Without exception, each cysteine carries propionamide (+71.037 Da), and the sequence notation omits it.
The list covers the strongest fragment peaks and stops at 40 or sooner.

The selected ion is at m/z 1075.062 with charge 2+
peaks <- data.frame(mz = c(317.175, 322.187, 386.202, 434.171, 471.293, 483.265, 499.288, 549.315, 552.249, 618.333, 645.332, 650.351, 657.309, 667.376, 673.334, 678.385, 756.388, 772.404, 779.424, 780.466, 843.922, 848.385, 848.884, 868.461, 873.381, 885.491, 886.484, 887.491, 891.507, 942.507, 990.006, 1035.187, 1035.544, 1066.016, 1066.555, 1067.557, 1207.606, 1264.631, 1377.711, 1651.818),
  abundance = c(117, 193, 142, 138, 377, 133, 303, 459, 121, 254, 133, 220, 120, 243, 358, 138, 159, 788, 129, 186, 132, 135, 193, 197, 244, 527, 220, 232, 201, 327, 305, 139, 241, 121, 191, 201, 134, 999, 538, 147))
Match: GITNLCVIGGDGSLTGANLFR
Posterior probability: 50%
Alternative assignments: GITNLCVIGGDGSLTGANIFR (50%)
Mass alone cannot separate the I and L versions.
Annotation for the first candidate: y2 322.19, b4 386.20, a5 471.29, b5 499.29, y4 549.32, b6 673.33, b7 772.40, b8-NH3 868.46, b8 885.49, y8 891.51, b9 942.51, y19 2+ 990.01, y12 1207.61, y13 1264.63, y14 1377.71

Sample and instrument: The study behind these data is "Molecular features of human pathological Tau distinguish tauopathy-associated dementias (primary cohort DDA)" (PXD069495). The sample was prepared from Homo sapiens. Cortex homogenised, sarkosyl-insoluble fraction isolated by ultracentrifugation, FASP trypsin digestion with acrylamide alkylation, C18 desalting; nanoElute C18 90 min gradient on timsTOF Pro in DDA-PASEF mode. The sample: material: cerebral cortex; clinical group: Alzheimer disease; extract: sarkosyl-insoluble fraction. Digestion: trypsin. The experiment used timsTOF Pro as its mass spectrometer.